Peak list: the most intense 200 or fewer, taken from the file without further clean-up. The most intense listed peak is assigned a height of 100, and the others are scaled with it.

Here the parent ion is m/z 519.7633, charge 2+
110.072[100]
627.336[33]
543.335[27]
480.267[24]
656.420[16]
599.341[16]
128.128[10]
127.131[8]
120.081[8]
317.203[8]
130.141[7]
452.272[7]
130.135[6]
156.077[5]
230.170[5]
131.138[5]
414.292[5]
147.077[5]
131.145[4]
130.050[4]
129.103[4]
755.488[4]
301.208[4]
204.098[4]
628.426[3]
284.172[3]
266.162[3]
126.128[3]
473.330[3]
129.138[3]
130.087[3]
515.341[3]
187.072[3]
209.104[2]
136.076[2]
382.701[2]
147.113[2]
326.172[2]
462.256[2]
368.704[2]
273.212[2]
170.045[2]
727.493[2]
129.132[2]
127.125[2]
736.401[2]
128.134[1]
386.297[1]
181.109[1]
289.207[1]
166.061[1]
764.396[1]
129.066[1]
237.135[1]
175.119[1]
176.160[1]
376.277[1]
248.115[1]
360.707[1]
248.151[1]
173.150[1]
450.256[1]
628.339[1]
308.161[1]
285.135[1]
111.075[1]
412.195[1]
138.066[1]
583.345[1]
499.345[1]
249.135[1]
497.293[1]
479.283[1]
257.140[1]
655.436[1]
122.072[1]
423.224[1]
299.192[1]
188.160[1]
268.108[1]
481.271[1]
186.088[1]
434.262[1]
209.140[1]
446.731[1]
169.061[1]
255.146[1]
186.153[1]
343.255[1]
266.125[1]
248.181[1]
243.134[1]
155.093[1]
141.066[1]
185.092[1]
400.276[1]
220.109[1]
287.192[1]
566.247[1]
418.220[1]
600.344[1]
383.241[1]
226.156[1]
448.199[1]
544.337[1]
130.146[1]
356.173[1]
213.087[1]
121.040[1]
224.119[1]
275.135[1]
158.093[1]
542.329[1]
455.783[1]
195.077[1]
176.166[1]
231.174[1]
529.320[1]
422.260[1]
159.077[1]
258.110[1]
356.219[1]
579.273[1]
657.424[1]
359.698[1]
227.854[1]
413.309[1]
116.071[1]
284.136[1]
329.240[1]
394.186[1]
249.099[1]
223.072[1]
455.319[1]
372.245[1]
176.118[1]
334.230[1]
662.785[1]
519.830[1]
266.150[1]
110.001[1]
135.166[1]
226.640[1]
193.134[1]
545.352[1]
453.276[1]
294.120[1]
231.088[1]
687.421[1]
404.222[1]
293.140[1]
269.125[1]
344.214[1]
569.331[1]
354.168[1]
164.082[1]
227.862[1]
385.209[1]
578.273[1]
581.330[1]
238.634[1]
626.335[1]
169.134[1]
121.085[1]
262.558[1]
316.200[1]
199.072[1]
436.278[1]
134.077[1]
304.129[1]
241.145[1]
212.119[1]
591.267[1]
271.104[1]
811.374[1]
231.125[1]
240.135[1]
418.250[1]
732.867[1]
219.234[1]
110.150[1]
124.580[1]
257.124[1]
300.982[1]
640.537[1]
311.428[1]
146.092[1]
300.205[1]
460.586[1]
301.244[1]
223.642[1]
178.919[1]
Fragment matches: y1+ +Q 147.077; y2+ +G 204.098; y3+ +A 275.135; y4+ +H 412.195; b1+ +(tmt)-S 317.203; b2+ +Y 480.267; b3+ +F 627.336; b4+ +H 764.396; b4++ 382.701; b5++ +A 418.220; b6++ +G 446.731; y1-H2O+ 129.066; y2-H2O+ 186.088; y2-NH3+ 187.072; y3-H2O+ 257.124; y3-NH3+ 258.110; y4-H2O+ 394.186; b2-H2O+ 462.256; a1+ 289.207; a2+ 452.272; a3+ 599.341; a4+ 736.401; int HA-CO 181.109; int HA 209.104; int FH-CO 257.140; int HAG 266.125; int FH 285.135; int FHA 356.173; int YFH 448.199; immonium H 110.072; immonium F 120.081; immonium Y 136.076; cleaved tag 230.170; tag reporter 126.128; tag reporter 127.125; tag reporter 127.131; tag reporter 128.128; tag reporter 128.134; tag reporter 129.132; tag reporter 129.138; tag reporter 130.135; tag reporter 130.141; tag reporter 130.146; tag reporter 131.138; tag reporter 131.145; immonium H M+1 111.075; immonium F M+1 121.085; cleaved tag M+1 231.174; a2+ M+1 453.276; b2+ M+1 481.271; a3+ M+1 600.344; b3+ M+1 628.339
Likeliest peptide: (tmt)-SYFHAGQ
Confidence: 0.99
Precursor error: -1.2 ppm
Intensity explained: 68%
Protein's organism: Drosophila melanogaster
Neutral mass: 1037.512 Da
Order not shown by the fragments: none

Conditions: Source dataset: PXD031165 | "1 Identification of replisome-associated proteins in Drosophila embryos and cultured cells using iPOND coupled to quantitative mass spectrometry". The origin of the sample is Drosophila melanogaster. Sample details: extract: iPOND streptavidin pull-down of EdU-labelled nascent chromatin; multiplexed conditions: EdU pulse and thymidine chase replicates. The sample was digested using trypsin. The method of fragmentation was HCD.